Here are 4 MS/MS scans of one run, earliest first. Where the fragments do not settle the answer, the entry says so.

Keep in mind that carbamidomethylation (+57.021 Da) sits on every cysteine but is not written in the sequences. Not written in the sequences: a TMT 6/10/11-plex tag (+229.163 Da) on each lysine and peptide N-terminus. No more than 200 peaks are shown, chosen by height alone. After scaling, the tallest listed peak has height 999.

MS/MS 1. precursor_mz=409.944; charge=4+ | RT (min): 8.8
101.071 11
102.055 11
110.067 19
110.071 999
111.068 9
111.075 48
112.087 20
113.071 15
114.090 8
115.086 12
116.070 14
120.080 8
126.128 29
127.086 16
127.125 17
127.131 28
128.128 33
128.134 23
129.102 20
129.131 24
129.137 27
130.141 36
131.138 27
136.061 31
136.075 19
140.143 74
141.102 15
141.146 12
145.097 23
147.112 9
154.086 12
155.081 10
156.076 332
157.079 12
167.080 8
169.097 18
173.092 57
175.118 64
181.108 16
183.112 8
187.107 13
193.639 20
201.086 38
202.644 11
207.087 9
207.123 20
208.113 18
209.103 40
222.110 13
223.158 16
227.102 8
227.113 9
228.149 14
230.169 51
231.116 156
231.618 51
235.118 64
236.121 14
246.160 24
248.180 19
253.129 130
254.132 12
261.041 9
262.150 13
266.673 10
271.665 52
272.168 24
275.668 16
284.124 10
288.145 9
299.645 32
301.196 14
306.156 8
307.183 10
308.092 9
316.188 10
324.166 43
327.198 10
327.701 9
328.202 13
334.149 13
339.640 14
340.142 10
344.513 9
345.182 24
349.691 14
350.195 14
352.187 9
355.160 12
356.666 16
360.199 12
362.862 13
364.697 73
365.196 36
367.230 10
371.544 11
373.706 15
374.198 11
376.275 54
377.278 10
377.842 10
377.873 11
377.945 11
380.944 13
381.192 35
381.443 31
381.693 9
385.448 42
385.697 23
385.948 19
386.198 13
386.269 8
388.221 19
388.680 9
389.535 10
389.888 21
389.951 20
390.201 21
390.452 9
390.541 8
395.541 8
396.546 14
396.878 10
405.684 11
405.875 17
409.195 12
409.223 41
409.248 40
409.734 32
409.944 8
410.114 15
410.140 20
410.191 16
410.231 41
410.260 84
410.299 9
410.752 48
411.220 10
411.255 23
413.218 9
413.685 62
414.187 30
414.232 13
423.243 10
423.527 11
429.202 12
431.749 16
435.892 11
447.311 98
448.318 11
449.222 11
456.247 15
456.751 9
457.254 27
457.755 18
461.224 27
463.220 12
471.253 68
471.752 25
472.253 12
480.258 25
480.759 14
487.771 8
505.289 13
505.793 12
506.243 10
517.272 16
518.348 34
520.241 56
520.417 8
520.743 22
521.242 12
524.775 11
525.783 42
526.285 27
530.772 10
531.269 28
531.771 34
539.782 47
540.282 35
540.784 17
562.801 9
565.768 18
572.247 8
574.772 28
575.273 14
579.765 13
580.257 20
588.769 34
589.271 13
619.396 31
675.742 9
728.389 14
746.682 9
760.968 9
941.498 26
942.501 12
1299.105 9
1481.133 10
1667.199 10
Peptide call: RS[Phospho]SADVNHHAPH
Certainty: favoured, 75%
Other candidates: RSS[Phospho]ADVNHHAPH (outside chance, 25%)
These differ only in where the modification sits.
Peak labels (best match): [(156.076, "y1"), (253.129, "y2"), (324.166, "y3"), (461.224, "y4"), (231.116, "y4++"), (299.645, "y5++"), (356.666, "y6++"), (386.269, "b1"), (193.639, "b1++"), (413.685, "b5++"), (463.220, "b6++"), (520.241, "b7++"), (588.769, "b8++"), (235.118, "y2-H2O"), (306.156, "y3-H2O"), (228.149, "b2-H3PO4++"), (271.665, "b3-H3PO4++"), (307.183, "b4-H3PO4++"), (728.389, "b5-H3PO4"), (364.697, "b5-H3PO4++"), (414.232, "b6-H3PO4++"), (941.498, "b7-H3PO4"), (471.253, "b7-H3PO4++"), (539.782, "b8-H3PO4++"), (579.765, "b8-H2O++"), (580.257, "b8-NH3++"), (385.448, "precursor-H3PO4++++"), (405.684, "precursor-NH3++++"), (409.944, "precursor++++"), (141.102, "int(AP-CO)"), (169.097, "int(AP)"), (181.108, "int(HA-CO)"), (209.103, "int(HA)"), (110.071, "imm H"), (112.087, "imm R-NH3"), (230.169, "intact tag"), (126.128, "reporter"), (127.125, "reporter"), (127.131, "reporter"), (128.128, "reporter"), (128.134, "reporter"), (129.131, "reporter"), (129.137, "reporter"), (130.141, "reporter"), (131.138, "reporter"), (111.075, "imm H isotope"), (157.079, "y1 isotope"), (231.618, "y4++ isotope"), (236.121, "y2-H2O isotope"), (254.132, "y2 isotope"), (272.168, "b3-H3PO4++ isotope"), (365.196, "b5-H3PO4++ isotope"), (385.697, "precursor-H3PO4++++ isotope"), (385.948, "precursor-H3PO4++++ 2nd isotope"), (386.198, "precursor-H3PO4++++ 3rd isotope"), (410.191, "precursor++++ isotope"), (414.187, "b5++ isotope"), (471.752, "b7-H3PO4++ isotope"), (472.253, "b7-H3PO4++ 2nd isotope"), (520.743, "b7++ isotope"), (521.242, "b7++ 2nd isotope"), (540.282, "b8-H3PO4++ isotope"), (540.784, "b8-H3PO4++ 2nd isotope"), (589.271, "b8++ isotope"), (942.501, "b7-H3PO4 isotope")]

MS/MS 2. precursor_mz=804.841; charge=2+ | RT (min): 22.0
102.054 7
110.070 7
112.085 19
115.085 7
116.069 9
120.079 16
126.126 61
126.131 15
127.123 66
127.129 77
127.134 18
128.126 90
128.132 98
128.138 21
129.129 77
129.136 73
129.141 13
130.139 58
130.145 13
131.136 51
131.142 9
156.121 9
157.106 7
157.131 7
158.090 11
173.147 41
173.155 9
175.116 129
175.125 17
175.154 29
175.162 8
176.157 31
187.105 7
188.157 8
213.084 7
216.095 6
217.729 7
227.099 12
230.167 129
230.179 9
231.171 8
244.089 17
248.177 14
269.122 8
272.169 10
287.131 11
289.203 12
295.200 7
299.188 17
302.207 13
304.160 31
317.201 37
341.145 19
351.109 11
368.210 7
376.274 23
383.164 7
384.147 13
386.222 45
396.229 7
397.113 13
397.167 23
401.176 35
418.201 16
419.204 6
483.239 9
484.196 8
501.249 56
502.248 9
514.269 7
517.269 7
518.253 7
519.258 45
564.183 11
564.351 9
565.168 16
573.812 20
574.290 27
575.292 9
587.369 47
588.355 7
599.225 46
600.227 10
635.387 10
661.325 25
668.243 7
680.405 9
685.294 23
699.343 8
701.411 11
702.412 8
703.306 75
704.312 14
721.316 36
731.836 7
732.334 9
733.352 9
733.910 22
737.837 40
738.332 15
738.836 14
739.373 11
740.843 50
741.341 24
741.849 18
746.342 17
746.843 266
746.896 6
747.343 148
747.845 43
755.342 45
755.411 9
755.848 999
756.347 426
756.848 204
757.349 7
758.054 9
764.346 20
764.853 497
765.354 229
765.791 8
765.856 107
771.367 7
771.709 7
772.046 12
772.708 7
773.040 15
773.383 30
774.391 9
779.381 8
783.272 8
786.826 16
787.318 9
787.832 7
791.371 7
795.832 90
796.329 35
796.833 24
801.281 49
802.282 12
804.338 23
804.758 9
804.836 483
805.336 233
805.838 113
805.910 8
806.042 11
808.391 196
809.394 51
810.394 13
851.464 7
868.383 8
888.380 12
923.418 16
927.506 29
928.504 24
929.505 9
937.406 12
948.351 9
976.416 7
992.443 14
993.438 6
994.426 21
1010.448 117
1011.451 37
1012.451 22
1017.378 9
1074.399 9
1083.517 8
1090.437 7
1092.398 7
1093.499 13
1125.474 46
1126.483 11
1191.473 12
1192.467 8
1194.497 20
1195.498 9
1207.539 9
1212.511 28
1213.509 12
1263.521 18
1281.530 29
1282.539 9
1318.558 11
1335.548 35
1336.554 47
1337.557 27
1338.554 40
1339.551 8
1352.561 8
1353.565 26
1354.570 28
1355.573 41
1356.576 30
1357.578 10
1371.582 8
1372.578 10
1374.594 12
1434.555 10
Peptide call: S[Phospho]SDSDFSGVNER
Certainty: favoured, 70%
Other candidates: SS[Phospho]DSDFSGVNER (outside chance, 30%)
These differ only in where the modification sits.
Peak labels (best match): [(175.116, "y1"), (304.160, "y2"), (418.201, "y3"), (517.269, "y4"), (574.290, "y5"), (661.325, "y6"), (808.391, "y7"), (923.418, "y8"), (1010.448, "y9"), (1125.474, "y10"), (1212.511, "y11"), (397.167, "b1"), (484.196, "b2"), (599.225, "b3"), (801.281, "b5"), (948.351, "b6"), (1092.398, "b8"), (1191.473, "b9"), (1434.555, "b11"), (157.106, "y1-H2O"), (158.090, "y1-NH3"), (287.131, "y2-NH3"), (401.176, "y3-NH3"), (791.371, "y7-NH3"), (992.443, "y9-H2O"), (1194.497, "y11-H2O"), (386.222, "b2-H3PO4"), (501.249, "b3-H3PO4"), (668.243, "b4-H2O"), (703.306, "b5-H3PO4"), (783.272, "b5-H2O"), (937.406, "b7-H3PO4"), (1017.378, "b7-H2O"), (994.426, "b8-H3PO4"), (1074.399, "b8-H2O"), (1093.499, "b9-H3PO4"), (1207.539, "b10-H3PO4"), (755.848, "precursor-H3PO4++"), (795.832, "precursor-H2O++"), (804.836, "precursor++"), (216.095, "int(NE-CO)"), (244.089, "int(NE)"), (102.054, "imm E"), (112.085, "imm R-NH3"), (120.079, "imm F"), (230.167, "intact tag"), (126.126, "reporter"), (126.131, "reporter"), (127.123, "reporter"), (127.129, "reporter"), (127.134, "reporter"), (128.126, "reporter"), (128.132, "reporter"), (128.138, "reporter"), (129.129, "reporter"), (129.136, "reporter"), (129.141, "reporter"), (130.139, "reporter"), (130.145, "reporter"), (131.136, "reporter"), (131.142, "reporter"), (231.171, "intact tag isotope"), (419.204, "y3 isotope"), (502.248, "b3-H3PO4 isotope"), (575.292, "y5 isotope"), (600.227, "b3 isotope"), (704.312, "b5-H3PO4 isotope"), (756.347, "precursor-H3PO4++ isotope"), (756.848, "precursor-H3PO4++ 2nd isotope"), (757.349, "precursor-H3PO4++ 3rd isotope"), (796.329, "precursor-H2O++ isotope"), (796.833, "precursor-H2O++ 2nd isotope"), (802.282, "b5 isotope"), (805.336, "precursor++ isotope"), (805.838, "precursor++ 2nd isotope"), (809.394, "y7 isotope"), (810.394, "y7 2nd isotope"), (993.438, "y9-H2O isotope"), (1011.451, "y9 isotope"), (1012.451, "y9 2nd isotope"), (1126.483, "y10 isotope"), (1192.467, "b9 isotope"), (1195.498, "y11-H2O isotope"), (1213.509, "y11 isotope")]

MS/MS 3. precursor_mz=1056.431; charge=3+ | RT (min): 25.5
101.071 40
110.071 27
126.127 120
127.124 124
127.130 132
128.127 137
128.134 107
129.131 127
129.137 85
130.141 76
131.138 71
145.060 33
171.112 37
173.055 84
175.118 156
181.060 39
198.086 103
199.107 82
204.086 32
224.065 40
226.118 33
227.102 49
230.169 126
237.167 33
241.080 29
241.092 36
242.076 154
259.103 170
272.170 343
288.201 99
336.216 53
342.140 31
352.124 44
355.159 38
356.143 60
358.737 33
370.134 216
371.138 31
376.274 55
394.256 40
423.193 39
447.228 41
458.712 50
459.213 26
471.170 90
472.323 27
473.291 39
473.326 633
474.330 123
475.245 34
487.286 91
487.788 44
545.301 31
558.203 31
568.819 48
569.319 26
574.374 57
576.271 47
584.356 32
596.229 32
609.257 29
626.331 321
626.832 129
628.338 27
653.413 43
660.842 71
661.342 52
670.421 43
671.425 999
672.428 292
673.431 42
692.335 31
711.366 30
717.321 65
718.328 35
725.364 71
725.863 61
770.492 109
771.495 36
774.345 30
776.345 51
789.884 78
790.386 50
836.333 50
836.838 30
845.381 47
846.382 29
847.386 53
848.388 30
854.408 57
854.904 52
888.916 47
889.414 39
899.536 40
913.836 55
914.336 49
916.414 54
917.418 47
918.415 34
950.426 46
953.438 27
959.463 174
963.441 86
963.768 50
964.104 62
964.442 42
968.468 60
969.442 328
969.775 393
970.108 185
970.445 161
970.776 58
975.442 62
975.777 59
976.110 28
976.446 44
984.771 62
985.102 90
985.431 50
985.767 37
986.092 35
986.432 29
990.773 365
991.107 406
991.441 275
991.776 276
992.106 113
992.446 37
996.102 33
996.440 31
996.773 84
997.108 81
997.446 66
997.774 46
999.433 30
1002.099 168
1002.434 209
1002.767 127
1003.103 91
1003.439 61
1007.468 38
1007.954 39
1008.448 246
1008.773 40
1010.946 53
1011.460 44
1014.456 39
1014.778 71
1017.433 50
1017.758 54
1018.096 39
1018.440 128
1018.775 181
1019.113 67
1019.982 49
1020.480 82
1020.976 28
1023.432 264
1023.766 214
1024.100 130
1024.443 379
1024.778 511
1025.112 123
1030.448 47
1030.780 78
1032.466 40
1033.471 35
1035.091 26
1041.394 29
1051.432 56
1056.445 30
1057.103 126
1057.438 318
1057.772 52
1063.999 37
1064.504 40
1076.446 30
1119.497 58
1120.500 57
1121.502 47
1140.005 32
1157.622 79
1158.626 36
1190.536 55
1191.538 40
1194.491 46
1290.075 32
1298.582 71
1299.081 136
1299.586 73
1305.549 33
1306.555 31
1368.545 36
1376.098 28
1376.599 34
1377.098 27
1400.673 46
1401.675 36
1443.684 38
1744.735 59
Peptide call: EKAGEYDS[Phospho]EEES[Phospho]EDEEM[Oxidation]QEIR with an M+1 precursor
Certainty: secure, 99%
Peak labels: [(175.118, "y1"), (288.201, "y2"), (545.301, "y4"), (692.335, "y5"), (950.426, "y7"), (1194.491, "y9"), (358.737, "b2++"), (394.256, "b3++"), (487.286, "b5++"), (568.819, "b6++"), (626.331, "b7++"), (774.345, "b9++"), (628.338, "y5-CH4SO"), (660.842, "b8-H3PO4++"), (725.364, "b9-H3PO4++"), (789.884, "b10-H3PO4++"), (854.408, "b11-H3PO4++"), (1023.432, "precursor-H3PO4+++"), (101.071, "imm Q"), (230.169, "intact tag"), (126.127, "reporter"), (127.124, "reporter"), (127.130, "reporter"), (128.127, "reporter"), (128.134, "reporter"), (129.131, "reporter"), (129.137, "reporter"), (130.141, "reporter"), (131.138, "reporter"), (487.788, "b5++ isotope"), (569.319, "b6++ isotope"), (626.832, "b7++ isotope"), (661.342, "b8-H3PO4++ isotope"), (725.863, "b9-H3PO4++ isotope"), (790.386, "b10-H3PO4++ isotope"), (854.904, "b11-H3PO4++ isotope"), (1023.766, "precursor-H3PO4+++ isotope"), (1024.100, "precursor-H3PO4+++ 2nd isotope"), (1024.443, "precursor-H3PO4+++ 3rd isotope")]

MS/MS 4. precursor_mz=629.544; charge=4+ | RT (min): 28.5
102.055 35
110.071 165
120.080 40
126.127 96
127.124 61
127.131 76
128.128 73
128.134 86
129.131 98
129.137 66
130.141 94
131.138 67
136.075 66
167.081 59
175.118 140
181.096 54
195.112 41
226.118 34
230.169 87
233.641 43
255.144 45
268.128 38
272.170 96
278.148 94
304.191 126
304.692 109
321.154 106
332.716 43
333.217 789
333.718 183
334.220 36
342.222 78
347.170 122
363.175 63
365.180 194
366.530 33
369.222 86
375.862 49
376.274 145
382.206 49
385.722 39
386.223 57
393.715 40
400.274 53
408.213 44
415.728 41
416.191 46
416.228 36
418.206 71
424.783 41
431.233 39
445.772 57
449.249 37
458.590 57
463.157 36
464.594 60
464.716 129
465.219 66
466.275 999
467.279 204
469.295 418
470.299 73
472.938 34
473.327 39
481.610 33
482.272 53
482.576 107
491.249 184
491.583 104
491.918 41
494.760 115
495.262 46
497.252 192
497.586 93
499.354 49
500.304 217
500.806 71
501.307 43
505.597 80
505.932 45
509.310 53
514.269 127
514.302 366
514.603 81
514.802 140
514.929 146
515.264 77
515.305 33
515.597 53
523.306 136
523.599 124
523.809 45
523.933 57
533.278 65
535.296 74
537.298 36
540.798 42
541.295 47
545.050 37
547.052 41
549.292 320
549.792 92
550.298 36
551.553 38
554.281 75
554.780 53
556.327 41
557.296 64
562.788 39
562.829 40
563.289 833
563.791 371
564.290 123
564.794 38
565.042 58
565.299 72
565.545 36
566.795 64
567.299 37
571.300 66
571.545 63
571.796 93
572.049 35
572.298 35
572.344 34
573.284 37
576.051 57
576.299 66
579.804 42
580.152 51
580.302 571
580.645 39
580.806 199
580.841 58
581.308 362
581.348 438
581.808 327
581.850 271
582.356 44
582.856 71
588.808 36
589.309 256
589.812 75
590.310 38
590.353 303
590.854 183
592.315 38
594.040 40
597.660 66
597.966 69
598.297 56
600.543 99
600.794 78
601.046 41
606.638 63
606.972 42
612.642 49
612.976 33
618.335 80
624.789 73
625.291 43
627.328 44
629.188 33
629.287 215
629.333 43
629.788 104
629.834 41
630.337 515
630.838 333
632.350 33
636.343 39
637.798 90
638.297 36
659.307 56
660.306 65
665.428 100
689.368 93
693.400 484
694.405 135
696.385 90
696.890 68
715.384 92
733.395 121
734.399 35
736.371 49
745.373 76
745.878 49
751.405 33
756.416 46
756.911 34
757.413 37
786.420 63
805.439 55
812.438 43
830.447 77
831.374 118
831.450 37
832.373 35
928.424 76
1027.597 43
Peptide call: RIPS[Phospho]PQHPPTS[Phospho]PPTS[Phospho]PPPR
Certainty: probable, 85%
Other candidates: RIPS[Phospho]PQHPPT[Phospho]SPPTS[Phospho]PPPR (outside chance, 10%)
These differ only in where the modification sits.
Peak labels (best match): [(175.118, "y1"), (272.170, "y2"), (369.222, "y3"), (466.275, "y4"), (233.641, "y4++"), (831.374, "y7"), (416.191, "y7++"), (928.424, "y8"), (464.716, "y8++"), (499.354, "b2"), (382.206, "b4++"), (494.760, "b6++"), (563.289, "b7++"), (375.862, "b7+++"), (408.213, "b8+++"), (255.144, "y2-NH3"), (449.249, "y4-NH3"), (535.296, "y5-H3PO4"), (636.343, "y6-H3PO4"), (733.395, "y7-H3PO4"), (830.447, "y8-H3PO4"), (415.728, "y8-H3PO4++"), (665.428, "b4-H3PO4"), (333.217, "b4-H3PO4++"), (445.772, "b6-H3PO4++"), (1027.597, "b7-H3PO4"), (514.302, "b7-H3PO4++"), (554.281, "b7-H2O++"), (562.829, "b8-H3PO4++"), (745.373, "b11-H3PO4++"), (363.175, "int(PQH)"), (463.157, "int(PPTS[Phospho])"), (110.071, "imm H"), (230.169, "intact tag"), (126.127, "reporter"), (127.124, "reporter"), (127.131, "reporter"), (128.128, "reporter"), (128.134, "reporter"), (129.131, "reporter"), (129.137, "reporter"), (130.141, "reporter"), (131.138, "reporter"), (333.718, "b4-H3PO4++ isotope"), (334.220, "b4-H3PO4++ 2nd isotope"), (416.228, "y8-H3PO4++ isotope"), (465.219, "y8++ isotope"), (467.279, "y4 isotope"), (495.262, "b6++ isotope"), (514.802, "b7-H3PO4++ isotope"), (515.305, "b7-H3PO4++ 2nd isotope"), (554.780, "b7-H2O++ isotope"), (563.791, "b7++ isotope"), (564.290, "b7++ 2nd isotope"), (564.794, "b7++ 3rd isotope"), (734.399, "y7-H3PO4 isotope"), (745.878, "b11-H3PO4++ isotope"), (831.450, "y8-H3PO4 isotope"), (832.373, "y7 isotope")]

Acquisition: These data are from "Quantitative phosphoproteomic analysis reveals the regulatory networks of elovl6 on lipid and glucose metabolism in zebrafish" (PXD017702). Biological source: Danio rerio. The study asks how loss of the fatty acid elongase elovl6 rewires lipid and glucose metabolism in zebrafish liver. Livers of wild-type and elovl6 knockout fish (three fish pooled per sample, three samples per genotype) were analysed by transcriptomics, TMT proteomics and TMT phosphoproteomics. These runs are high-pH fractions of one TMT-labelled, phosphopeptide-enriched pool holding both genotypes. Conditions of this sample: material: liver; extract: IMAC phosphopeptide enrichment; tmt mix: wild type and elovl6 knockout livers. Enzymatic digestion was performed using trypsin. Spectra were acquired by HCD fragmentation; the instrument was Q Exactive Plus.